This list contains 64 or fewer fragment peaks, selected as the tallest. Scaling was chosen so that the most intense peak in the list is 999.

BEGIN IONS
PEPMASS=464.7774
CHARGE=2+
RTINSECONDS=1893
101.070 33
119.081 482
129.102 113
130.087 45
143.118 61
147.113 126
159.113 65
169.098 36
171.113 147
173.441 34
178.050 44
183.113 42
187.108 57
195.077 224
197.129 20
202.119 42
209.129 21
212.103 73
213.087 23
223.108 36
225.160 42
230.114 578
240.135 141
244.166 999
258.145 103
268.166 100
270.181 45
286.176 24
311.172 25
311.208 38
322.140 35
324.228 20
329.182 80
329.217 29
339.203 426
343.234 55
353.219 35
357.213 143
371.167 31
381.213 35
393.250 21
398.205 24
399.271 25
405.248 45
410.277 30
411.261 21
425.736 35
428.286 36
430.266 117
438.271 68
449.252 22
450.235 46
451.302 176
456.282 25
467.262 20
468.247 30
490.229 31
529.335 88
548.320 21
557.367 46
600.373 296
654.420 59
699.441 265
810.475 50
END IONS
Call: TQVAVSVPK (very strong, 99%)
Modified residues: none
Elemental formula: C41H73N11O13
Precursor error: +1.4 ppm
Matched intensity: 63%
From protein: Eukaryotic translation initiation factor 4 gamma 1 (EIF4G1, Q04637)
Protein positions: 505-513
Species: Homo sapiens
Neutral mass: 927.540 Da
Order taken from the database: T1-Q2
Ion assignments: imm Q = 101.07, y1-H2O = 129.10, y1-NH3 = 130.09, internal VA-CO = 143.12, y1 = 147.11, internal VS-CO = 159.11, internal VS-H2O = 169.10, internal VA = 171.11, internal VS = 187.11, internal VP = 197.13, a2 = 202.12, b2-H2O = 212.10, b2-NH3 = 213.09, b2 = 230.11, internal AVS-H2O = 240.14, y2 = 244.17, internal AVS = 258.15, internal VSV-H2O = 268.17, internal VAV = 270.18, internal VSV = 286.18, b3-H2O = 311.17, b3 = 329.18, y3 = 343.23, internal VAVS = 357.21, y8-H2O^2 = 405.25, y4 = 430.27, y5 = 529.34, y6 = 600.37, y7 = 699.44, y8-NH3 = 810.48

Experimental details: The sample is from Homo sapiens. No protease was added before measurement. Source instrument: Orbitrap Fusion.